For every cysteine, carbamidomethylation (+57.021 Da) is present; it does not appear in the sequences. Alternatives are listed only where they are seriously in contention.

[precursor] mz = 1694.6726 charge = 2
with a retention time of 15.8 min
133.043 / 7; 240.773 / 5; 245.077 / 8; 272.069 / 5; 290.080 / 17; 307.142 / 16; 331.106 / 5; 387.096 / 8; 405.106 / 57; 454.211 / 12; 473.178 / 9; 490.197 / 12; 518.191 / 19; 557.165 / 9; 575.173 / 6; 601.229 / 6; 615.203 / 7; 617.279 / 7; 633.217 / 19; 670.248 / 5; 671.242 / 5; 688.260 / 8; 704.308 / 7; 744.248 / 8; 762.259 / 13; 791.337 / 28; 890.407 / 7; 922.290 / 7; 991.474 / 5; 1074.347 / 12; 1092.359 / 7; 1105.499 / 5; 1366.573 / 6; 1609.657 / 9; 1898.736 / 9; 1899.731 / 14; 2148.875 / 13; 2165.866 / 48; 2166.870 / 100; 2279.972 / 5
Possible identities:
1. CEDIDECSTIPGICEGGECTNTVSSYFCK	0.99
Mods: only the fixed ones; Chemical formula: C136H210N36O55S5; Mass error: -1.2 ppm; Share of listed intensity explained: 59%; Backbone bonds with an ion: 16 of 28; Protein match: Fibrillin-1 (FBN1, P35555); Position in protein: 286-314; Protein's organism: Homo sapiens; Observed mass: 3387.331 Da
Fragment annotation: y2 = 307.14; y3 = 454.21; y4 = 617.28; y5 = 704.31; y6 = 791.34; y7 = 890.41; y9 = 1105.50; y11 = 1366.57; y14 = 1609.66; y16 = 1898.74; b2 = 290.08; b3 = 405.11; b4 = 518.19; b5 = 633.22; b6 = 762.26; b7 = 922.29; y19-NH3 = 2148.88; b2-H2O = 272.07; b3-H2O = 387.10; b5-H2O = 615.20; b6-H2O = 744.25; b9-H2O = 1092.36; a1 = 133.04; a4 = 490.20; internal ED = 245.08; y16 iso1 = 1899.73

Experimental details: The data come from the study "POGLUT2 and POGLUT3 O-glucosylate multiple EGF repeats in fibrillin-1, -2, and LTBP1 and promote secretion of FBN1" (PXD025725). The origin of the sample is Homo sapiens. Conditions of this sample: strain: HEK293T; material: recombinant protein purified from conditioned medium; genotype: wild type; protein: FBN1 N-terminal fragment. For digestion, trypsin was used. How were the spectra acquired? On Q Exactive, using HCD.